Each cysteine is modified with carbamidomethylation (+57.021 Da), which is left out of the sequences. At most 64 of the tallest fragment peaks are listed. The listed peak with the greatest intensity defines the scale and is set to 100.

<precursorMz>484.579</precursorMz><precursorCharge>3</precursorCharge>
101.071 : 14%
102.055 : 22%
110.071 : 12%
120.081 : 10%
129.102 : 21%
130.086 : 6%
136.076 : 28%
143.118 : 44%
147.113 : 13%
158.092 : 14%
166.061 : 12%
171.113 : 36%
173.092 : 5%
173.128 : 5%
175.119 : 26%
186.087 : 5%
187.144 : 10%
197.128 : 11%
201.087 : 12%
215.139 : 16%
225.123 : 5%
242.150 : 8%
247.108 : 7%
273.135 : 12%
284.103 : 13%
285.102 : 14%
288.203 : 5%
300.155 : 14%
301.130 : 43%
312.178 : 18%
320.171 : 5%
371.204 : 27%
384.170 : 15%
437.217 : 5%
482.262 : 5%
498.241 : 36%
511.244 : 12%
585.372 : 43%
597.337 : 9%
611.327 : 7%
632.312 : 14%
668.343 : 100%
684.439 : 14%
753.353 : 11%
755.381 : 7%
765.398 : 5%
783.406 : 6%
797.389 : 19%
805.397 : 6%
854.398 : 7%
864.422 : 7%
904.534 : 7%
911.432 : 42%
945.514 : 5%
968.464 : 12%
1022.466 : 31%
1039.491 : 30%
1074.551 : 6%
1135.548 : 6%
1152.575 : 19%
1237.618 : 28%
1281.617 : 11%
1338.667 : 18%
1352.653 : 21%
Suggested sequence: VAEIQNEGLGEHR
Confidence in the match: 99%
Other possibilities: nothing close
PTMs: none | Molecular formula: C60H98N20O22
Peaks accounted for:
y6	668.343
a2	143.118
y8	911.432
b2	171.113
y4	498.241
y9-NH3	1022.466
y9	1039.491
y1	175.119
immonium E	102.055
y12	1352.653
y10	1152.575
y7	797.389
y2	312.178
y1-NH3	158.092
y11-H2O 2+	632.312
immonium Q	101.071
b3	300.155
immonium H	110.071
internal-AE	201.087
y9-H2O 2+	511.244
y11	1281.617
internal-IQ	242.150
y5	611.327
y10-NH3	1135.548
internal-AE-CO	173.092
internal-LGEH	437.217

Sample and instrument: Species sampled: Nicotiana benthamiana. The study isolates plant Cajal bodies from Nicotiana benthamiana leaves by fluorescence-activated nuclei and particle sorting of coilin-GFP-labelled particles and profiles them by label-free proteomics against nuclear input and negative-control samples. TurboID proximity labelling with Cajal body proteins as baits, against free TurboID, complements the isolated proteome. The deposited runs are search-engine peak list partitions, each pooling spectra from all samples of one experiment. Conditions of this sample: material: leaf nuclear fractions and isolated Cajal bodies; extract: fluorescence-activated sorted nuclei and particles, crosslink reversed; method: label-free, Orbitrap Exploris 480, top20 HCD; pooled peak list. Cleavage enzyme: trypsin. The peak lists were processed by MaxQuant, which moves fragments of known charge to their 1+ m/z.